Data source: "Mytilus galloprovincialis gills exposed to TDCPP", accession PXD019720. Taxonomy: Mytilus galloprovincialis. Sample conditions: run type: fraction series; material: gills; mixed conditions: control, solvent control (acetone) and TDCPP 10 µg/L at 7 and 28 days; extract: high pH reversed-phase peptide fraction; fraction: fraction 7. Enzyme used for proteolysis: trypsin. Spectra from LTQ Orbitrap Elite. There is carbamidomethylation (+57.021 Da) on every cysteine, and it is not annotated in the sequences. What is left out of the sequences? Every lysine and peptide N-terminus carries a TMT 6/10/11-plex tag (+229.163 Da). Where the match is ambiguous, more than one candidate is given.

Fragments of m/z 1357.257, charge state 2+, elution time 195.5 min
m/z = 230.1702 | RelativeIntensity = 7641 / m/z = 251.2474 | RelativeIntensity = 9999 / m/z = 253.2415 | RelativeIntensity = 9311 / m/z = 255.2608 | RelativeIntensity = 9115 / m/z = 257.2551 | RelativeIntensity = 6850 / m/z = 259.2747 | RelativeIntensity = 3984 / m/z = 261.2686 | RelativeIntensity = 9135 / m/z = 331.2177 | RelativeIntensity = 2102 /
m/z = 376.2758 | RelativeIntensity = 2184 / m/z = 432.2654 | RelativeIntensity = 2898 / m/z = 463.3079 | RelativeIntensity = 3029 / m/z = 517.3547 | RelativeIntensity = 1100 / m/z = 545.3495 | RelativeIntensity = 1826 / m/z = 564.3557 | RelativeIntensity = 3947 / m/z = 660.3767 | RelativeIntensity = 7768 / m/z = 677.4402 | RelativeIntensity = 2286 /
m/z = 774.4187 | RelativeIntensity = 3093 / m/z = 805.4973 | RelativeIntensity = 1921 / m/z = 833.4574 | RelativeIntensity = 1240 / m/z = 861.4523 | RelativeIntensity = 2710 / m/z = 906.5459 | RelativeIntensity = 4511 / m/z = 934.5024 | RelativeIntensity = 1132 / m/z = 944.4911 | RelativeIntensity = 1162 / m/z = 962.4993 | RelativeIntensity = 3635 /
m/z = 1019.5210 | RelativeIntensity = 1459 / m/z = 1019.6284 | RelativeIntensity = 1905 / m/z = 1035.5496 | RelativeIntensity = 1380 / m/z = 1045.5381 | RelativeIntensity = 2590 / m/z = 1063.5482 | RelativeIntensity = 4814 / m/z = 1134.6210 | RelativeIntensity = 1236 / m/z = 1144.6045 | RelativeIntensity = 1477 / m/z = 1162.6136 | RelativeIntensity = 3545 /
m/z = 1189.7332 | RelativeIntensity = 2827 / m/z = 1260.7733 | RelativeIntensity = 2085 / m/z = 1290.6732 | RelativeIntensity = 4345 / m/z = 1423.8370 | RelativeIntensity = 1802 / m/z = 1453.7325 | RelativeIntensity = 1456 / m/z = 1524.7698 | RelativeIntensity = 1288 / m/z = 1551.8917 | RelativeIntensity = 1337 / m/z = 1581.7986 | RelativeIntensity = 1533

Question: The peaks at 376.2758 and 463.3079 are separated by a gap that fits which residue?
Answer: Here the gap is 87.0321, a match for serine (S) with its residue mass of 87.0320.

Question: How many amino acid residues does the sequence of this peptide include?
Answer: 21 amino acid residues.

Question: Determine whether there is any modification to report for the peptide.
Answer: Modifications to report: none.

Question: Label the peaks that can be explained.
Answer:
mz,ion
376.2758,y_1 +K
463.3079,y_2 +S
564.3557,y_3 +T
677.4402,y_4 +L
805.4973,y_5 +Q
906.5459,y_6 +T
1019.6284,y_7 +I
1189.7332,y_9 +GL
1260.7733,y_10 +A
1423.8370,y_11 +Y
1551.8917,y_12 +Q
331.2177,b_1 +T
432.2654,b_2 +T
545.3495,b_3 +L
660.3767,b_4 +D
774.4187,b_5 +N
861.4523,b_6 +S
962.4993,b_7 +T
1063.5482,b_8 +T
1162.6136,b_9 +V
1290.6732,b_10 +Q
1453.7325,b_11 +Y
1524.7698,b_12 +A
1581.7986,b_13 +G
944.4911,b_7-H2O
1045.5381,b_8-H2O
1144.6045,b_9-H2O
517.3547,a_3
833.4574,a_6
934.5024,a_7
1035.5496,a_8
1134.6210,a_9
230.1702,intact tag

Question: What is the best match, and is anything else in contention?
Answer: {"TTLDNSTTVQYAGLITQLTSK": 0.99}

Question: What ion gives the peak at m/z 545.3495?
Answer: The m/z 545.3495 peak is b_3, meaning the first 3 residues (TTL), charge 1+.